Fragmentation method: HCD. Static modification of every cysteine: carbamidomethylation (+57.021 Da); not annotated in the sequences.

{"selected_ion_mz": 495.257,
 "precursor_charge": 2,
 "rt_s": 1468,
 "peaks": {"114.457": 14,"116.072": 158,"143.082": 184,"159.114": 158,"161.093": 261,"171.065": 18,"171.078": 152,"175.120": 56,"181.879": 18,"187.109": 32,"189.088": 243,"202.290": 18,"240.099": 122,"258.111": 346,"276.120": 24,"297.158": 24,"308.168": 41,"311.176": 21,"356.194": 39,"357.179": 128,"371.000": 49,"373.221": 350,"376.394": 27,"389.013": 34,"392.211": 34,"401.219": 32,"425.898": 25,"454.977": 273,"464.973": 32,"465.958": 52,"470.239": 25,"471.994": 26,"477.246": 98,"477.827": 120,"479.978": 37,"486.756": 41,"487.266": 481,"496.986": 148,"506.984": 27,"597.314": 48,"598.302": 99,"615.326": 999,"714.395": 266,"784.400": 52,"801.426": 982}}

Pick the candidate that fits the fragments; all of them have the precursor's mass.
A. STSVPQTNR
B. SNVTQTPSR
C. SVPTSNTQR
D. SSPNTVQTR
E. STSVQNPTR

(E)
Matched b and y ions: 8 for A, 1 for B, 2 for C, 1 for D and 10 for E.

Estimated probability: 99%
Assigned peaks: int(SV-CO) (159.114), a2 (161.093), b2-H2O (171.078), y1 (175.120), int(SV) (187.109), b2 (189.088), b3-H2O (258.111), b3 (276.120), y5++ (308.168), y3-NH3 (356.194), b4-H2O (357.179), y3 (373.221), y7-H2O++ (392.211), y7++ (401.219), y4-NH3 (470.239), y4 (487.266), y5-H2O (597.314), y5-NH3 (598.302), y5 (615.326), y6 (714.395), y7-NH3 (784.400), y7 (801.426)